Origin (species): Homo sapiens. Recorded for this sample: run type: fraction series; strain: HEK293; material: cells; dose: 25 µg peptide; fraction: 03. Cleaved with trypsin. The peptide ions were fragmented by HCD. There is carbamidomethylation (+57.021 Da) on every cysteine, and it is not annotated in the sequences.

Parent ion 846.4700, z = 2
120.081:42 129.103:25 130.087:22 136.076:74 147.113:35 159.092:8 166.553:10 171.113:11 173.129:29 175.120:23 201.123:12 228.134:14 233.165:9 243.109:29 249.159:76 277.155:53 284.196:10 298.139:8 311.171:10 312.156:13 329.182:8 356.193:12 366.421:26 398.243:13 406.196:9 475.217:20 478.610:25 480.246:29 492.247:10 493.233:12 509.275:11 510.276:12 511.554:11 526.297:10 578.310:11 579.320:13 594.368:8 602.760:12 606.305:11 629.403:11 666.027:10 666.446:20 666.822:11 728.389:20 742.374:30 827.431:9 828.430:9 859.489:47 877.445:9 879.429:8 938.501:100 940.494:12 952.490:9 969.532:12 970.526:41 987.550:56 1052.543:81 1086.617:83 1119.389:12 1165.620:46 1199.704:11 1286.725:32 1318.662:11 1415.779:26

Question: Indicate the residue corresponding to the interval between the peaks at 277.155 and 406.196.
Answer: Delta = 129.041; match: glutamate (E) (residue mass 129.043).

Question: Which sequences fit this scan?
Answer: YLESLVQTQ(+0.98)QQLIK
ID confidence: high
Competing matches: YLESLVQTQQ(+0.98)QLIK - very low; YLESLVQTQQQ(+0.98)LIK - very low

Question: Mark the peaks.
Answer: 147.113 = y1; 629.403 = y5; 859.489 = y7; 987.550 = y8; 1086.617 = y9; 1199.704 = y10; 1286.725 = y11; 1415.779 = y12; 277.155 = b2; 406.196 = b3; 493.233 = b4; 129.103 = y1-18; 130.087 = y1-17; 969.532 = y8-18; 970.526 = y8-17; 475.217 = b4-18; 249.159 = a2; 173.129 = int(SL-28); 201.123 = int(SL); 228.134 = int(VQ); 311.171 = int(VQT-18); 329.182 = int(VQT); 136.076 = imm Y

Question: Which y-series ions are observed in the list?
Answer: y1, y5, y7, y8, y9, y10, y11 and y12.

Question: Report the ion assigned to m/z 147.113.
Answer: m/z 147.113: y1, the last residue (K), charge 1+.

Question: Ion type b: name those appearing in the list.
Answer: b2, b3 and b4.

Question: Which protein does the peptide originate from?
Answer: Sorting nexin-2 (SNX2, O60749), residues 493 to 506.